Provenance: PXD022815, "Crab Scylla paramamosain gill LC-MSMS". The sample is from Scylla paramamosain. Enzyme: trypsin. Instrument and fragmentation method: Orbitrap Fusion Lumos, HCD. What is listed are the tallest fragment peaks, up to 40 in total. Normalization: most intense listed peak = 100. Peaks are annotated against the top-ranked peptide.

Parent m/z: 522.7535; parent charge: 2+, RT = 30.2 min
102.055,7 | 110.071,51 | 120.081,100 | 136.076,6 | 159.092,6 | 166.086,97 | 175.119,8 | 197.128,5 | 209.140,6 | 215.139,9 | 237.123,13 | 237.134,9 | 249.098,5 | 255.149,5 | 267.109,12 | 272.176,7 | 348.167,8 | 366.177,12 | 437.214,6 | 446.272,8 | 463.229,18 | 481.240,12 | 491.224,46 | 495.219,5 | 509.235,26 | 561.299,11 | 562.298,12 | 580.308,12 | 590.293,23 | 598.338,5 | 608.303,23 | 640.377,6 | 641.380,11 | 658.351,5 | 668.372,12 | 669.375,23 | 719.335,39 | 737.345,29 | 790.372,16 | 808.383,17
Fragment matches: 102.055 is a1; 110.071 is H immonium; 120.081 is F immonium; 166.086 is y1; 209.140 is int. HV-CO; 215.139 is a2; 237.123 is y2; 237.134 is int. HV; 249.098 is int. EH-H2O; 267.109 is int. EH; 348.167 is int. EHV-H2O; 366.177 is int. EHV; 437.214 is int. HVEA; 481.240 is a4; 491.224 is b4-H2O; 495.219 is int. EHVE; 509.235 is b4; 580.308 is a5; 590.293 is b5-H2O; 608.303 is b5; 719.335 is b6-H2O; 737.345 is b6; 790.372 is b7-H2O; 808.383 is b7
Sequences that fit:
1) ELEHVEAAF, almost certain
Matched intensity: 80%
Bond coverage: 5 of 8
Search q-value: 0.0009
Protein match: Laminin subunit alpha (O3P69_010835, A0AAW0TGI6)
Precursor neutral mass: 1043.492 Da
Peptide ends: one end was not made by the enzyme